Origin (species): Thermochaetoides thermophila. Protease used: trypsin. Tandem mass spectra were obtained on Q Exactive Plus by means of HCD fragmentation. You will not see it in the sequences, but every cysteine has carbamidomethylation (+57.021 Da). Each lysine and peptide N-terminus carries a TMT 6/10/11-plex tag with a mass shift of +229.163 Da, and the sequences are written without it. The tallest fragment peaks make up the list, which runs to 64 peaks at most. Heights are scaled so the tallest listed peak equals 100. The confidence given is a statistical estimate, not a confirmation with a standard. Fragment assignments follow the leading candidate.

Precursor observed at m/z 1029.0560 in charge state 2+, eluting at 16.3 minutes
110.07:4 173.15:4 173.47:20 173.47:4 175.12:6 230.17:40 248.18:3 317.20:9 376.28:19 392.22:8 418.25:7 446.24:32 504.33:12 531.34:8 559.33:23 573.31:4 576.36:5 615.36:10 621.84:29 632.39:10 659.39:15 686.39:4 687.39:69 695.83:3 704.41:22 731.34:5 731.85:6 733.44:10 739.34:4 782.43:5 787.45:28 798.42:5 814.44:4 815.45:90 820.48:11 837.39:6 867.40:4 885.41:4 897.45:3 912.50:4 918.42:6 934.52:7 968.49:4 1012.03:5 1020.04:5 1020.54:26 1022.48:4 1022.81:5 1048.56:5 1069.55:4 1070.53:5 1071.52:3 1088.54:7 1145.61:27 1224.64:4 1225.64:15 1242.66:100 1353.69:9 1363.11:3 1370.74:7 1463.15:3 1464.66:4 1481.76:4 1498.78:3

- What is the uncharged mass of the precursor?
  2056.097 Da, calculated as (m/z − 1.00728) × 2.

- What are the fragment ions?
    376.28 y1
  504.33 y2
  632.39 y3
  733.44 y4
  820.48 y5
  934.52 y6
  1048.56 y7
  1145.61 y8
  573.31 y8(2+)
  1242.66 y9
  621.84 y9(2+)
  1498.78 y11
  317.20 b1
  446.24 b2
  559.33 b3
  687.39 b4
  815.45 b5
  912.50 b6
  1225.64 y9-NH3
  1353.69 y10-NH3
  1481.76 y11-NH3
  798.42 b5-NH3
  418.25 a2
  531.34 a3
  659.39 a4
  787.45 a5
  1020.04 precursor-H2O(2+)
  1020.54 precursor-NH3(2+)
  230.17 tag ion

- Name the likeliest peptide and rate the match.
  SELQQPPNNSTQQK (prob. 99%)

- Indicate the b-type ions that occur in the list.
  b1, b2, b3, b4, b5 and b6.